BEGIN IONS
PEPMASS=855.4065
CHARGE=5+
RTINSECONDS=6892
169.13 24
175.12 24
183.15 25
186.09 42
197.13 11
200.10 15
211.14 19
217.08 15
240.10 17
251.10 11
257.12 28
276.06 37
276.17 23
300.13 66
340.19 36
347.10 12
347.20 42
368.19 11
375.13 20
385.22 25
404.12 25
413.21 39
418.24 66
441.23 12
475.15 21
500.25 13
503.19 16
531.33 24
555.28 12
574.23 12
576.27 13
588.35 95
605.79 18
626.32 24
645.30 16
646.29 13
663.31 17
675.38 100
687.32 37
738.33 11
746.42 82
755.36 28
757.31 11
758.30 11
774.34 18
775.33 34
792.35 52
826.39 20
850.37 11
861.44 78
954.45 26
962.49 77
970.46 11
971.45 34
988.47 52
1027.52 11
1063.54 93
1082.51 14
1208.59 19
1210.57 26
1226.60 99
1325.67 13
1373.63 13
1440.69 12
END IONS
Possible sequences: {"ANNISYEPVPIETNAEAQQQYLAGAC[Carbamidomethyl]DVYTTDASGLAATR": "99%"}
Mods: carbamidomethylation on C26; Monoisotopic mass: 4271.9917 Da; Mass error: +1.0 ppm; Bonds covered: 21 of 39; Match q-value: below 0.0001; Species: Ruegeria pomeroyi; Measured neutral mass: 4271.996 Da; Stretches of unproven order: A1-N2, P8-V9, P10-C26
Annotated peaks:
169.13	int(PV-CO)
175.12	y1
183.15	int(PI-CO)
186.09	b2
197.13	int(PV)
200.10	int(AQ)
211.14	int(PI)
217.08	int(TD)
251.10	int(SY)
257.12	int(QQ)
276.06	int(C[Carbamidomethyl]D)
276.17	y2
300.13	b3
340.19	int(PIE)
347.10	int(AC[Carbamidomethyl]D)
347.20	y3
375.13	int(C[Carbamidomethyl]DV)
385.22	a4
404.12	int(GAC[Carbamidomethyl]D)
413.21	b4
418.24	y4
441.23	int(PIET)
500.25	b5
531.33	y5
555.28	int(PIETN)
588.35	y6
626.32	int(PIETNA)
645.30	b6-H2O
663.31	b6
675.38	y7
746.42	y8
774.34	b7-H2O
775.33	b7-NH3
792.35	b7
861.44	y9
962.49	y10
970.46	b9-H2O
971.45	b9-NH3
988.47	b9
1063.54	y11
1208.59	y12-H2O
1226.60	y12
1325.67	y13
1440.69	y14

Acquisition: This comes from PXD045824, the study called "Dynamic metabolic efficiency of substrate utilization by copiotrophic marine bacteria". The study's record names Alteromonas macleodii and Ruegeria pomeroyi DSS-3. Sample details: strain: DSS-3; material: cells; medium: glucose + acetate. Proteins were subjected to digestion with trypsin. Acquisition was done on Orbitrap Fusion.